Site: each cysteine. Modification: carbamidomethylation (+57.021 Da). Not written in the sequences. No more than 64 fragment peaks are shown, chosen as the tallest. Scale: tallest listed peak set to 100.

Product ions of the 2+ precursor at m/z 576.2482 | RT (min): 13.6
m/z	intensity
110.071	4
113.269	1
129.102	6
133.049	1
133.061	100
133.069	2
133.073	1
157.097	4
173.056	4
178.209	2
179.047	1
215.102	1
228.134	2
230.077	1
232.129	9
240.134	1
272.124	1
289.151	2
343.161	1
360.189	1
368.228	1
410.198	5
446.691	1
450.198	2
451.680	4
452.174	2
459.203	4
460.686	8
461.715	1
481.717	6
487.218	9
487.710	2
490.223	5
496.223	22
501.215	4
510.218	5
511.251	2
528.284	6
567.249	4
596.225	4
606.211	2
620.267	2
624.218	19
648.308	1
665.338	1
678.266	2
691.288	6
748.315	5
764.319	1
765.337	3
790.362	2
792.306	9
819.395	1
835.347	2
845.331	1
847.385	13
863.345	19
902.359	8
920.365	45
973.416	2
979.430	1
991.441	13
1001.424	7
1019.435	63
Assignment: GDGPCHPAAGVN (secure, 99%)
Modified residues: only the fixed ones | Theoretical neutral mass: 1150.4826 Da | Bonds covered: 8 of 11 | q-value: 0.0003 | Neutral mass: 1150.482 Da | Peptide ends: one end was not made by the enzyme | Order taken from the database: G1-D2, P4-C5, P7-A8
Identified fragments: [(133.061, "y1"), (1019.435, "b11"), (920.365, "b10"), (624.218, "b6"), (863.345, "b9"), (991.441, "a11"), (792.306, "b8"), (232.129, "y2"), (460.686, "b10++"), (902.359, "b10-H2O"), (1001.424, "b11-H2O"), (129.102, "GV-CO internal"), (510.218, "b11++"), (490.223, "y10++"), (451.680, "b10-H2O++"), (173.056, "b2"), (501.215, "b11-H2O++"), (157.097, "GV internal"), (596.225, "a6"), (110.071, "imm. H"), (606.211, "b6-H2O"), (452.174, "GPCH internal"), (228.134, "AGV internal"), (289.151, "y3"), (835.347, "a9"), (511.251, "y6-NH3"), (360.189, "y4"), (461.715, "y9++"), (343.161, "y4-NH3"), (665.338, "y7"), (845.331, "b9-H2O"), (764.319, "a8"), (215.102, "y2-NH3"), (979.430, "y10"), (648.308, "y7-NH3"), (240.134, "PAA internal"), (230.077, "b3"), (272.124, "y3-NH3")]

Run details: Sample conditions: run type: standard; material: synthetic tryptic peptide pool. Instrument and fragmentation method: Orbitrap Fusion ETD, HCD. Origin: chemical peptide synthesis.